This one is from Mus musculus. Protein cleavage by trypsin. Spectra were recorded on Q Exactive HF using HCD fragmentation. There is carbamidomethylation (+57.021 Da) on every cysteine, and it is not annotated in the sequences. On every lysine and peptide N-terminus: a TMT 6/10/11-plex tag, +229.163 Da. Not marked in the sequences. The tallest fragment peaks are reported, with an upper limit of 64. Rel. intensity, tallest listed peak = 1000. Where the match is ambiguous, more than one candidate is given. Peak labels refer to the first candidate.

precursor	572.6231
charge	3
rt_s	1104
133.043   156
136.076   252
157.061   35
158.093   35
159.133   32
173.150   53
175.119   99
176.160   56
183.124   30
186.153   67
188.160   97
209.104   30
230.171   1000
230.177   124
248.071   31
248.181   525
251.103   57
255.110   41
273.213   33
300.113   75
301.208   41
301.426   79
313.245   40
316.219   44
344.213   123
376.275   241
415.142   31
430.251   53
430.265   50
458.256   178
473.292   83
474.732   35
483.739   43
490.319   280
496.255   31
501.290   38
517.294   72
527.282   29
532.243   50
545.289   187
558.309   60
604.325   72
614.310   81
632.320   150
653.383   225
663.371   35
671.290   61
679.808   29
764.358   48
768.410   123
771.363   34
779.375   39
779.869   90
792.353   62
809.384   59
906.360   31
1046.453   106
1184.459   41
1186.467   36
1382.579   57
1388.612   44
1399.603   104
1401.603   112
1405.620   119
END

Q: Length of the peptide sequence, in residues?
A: Peptide length = 10 residues.

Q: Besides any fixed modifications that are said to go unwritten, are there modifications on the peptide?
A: Yes, it is modified: deamidation on N7.

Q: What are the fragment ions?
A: 376.275 -> y1; 490.319 -> y2; 653.383 -> y3; 768.410 -> y4; 344.213 -> b1; 458.256 -> b2; 545.289 -> b3; 632.320 -> b4; 792.353 -> b5; 474.732 -> b6++; 532.243 -> b7++; 473.292 -> y2-NH3; 527.282 -> b3-H2O; 614.310 -> b4-H2O; 1046.453 -> b7-NH3; 316.219 -> a1; 430.265 -> a2; 517.294 -> a3; 604.325 -> a4; 764.358 -> a5; 133.043 -> Imm-C(cam); 136.076 -> Imm-Y; 230.171 -> cleaved tag

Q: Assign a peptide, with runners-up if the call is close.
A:
- NNSSCRN(+0.98)YNK [0.99]

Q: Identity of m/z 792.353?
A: What appears at m/z 792.353 is b5, namely the first 5 residues (NNSSC), charge 1+.